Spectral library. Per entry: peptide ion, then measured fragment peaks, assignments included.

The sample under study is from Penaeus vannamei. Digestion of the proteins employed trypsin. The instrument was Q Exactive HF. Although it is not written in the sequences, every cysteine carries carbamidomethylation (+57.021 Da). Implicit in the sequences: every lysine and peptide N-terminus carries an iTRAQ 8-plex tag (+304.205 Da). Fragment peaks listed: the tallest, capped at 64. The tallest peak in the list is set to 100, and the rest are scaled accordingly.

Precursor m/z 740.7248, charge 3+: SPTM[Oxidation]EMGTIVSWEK
102.055 <13> [immonium E] 104.053 <12> [immonium M] 110.071 <65> 129.102 <11> 130.065 <13> 136.076 <55> 139.087 <15> 141.093 <26>
143.099 <19> 145.099 <38> 147.110 <28> 149.116 <15> 156.077 <13> 157.096 <17> 159.091 <42> [immonium W] 163.111 <24>
175.119 <47> 183.149 <28> 187.072 <10> 187.108 <18> 201.182 <63> 203.183 <38> 205.190 <23> 211.144 <21>
219.193 <65> 221.194 <39> 223.200 <18> 253.078 <44> 254.149 <18> 255.086 <20> 299.062 <11> 300.193 <10> [internal IVS]
305.207 <43> 321.089 <21> 323.218 <34> 325.187 <15> 374.229 <12> 376.240 <11> 387.197 <10> 392.242 <37> [b1]
396.225 <12> 401.263 <10> 404.275 <21> 418.293 <21> 433.713 <14> 451.314 <100> [y1] 484.153 <21> 527.319 <44>
552.365 <10> 562.351 <10> [a3] 567.825 <10> 580.358 <35> [y2] 590.352 <10> [b3] 593.298 <12> 766.445 <19> [y3] 801.524 <32>
853.468 <34> [y4] 866.419 <25> [b5] 887.241 <10> 952.550 <15> [y5] 986.318 <14> 1137.514 <21> [b8-H2O] 1155.541 <11> [b8] 1196.456 <12>
Match confidence: 0.98